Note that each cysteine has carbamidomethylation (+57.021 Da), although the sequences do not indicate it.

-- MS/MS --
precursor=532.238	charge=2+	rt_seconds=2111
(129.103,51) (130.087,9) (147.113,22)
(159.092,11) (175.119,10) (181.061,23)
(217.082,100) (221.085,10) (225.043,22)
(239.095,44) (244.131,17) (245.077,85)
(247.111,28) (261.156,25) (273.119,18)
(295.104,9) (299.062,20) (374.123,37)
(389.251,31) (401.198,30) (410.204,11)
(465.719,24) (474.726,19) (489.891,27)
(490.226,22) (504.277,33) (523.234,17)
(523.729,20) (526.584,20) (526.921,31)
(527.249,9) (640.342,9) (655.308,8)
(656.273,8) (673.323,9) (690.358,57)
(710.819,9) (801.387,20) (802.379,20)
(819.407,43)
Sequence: DEEWDKNK - confident
Modifications: none | Molecular formula: C45H66N12O18 | Cleavages seen: 7 of 7 | Taxon: Homo sapiens | Neutral mass: 1062.461 Da
Interpreted peaks:
ion	m/z
y1	147.113
y2	261.156
y3	389.251
y4	504.277
y5	690.358
y6	819.407
y6²⁺	410.204
y7²⁺	474.726
b2	245.077
b3	374.123
y1-H2O	129.103
y1-NH3	130.087
y2-NH3	244.131
y6-H2O	801.387
y6-NH3	802.379
y6-H2O²⁺	401.198
y7-H2O²⁺	465.719
a2	217.082
parent-H2O²⁺	523.234
parent-NH3²⁺	523.729
imm(W)	159.092

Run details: Sample species: Homo sapiens. Spectra were acquired by HCD fragmentation.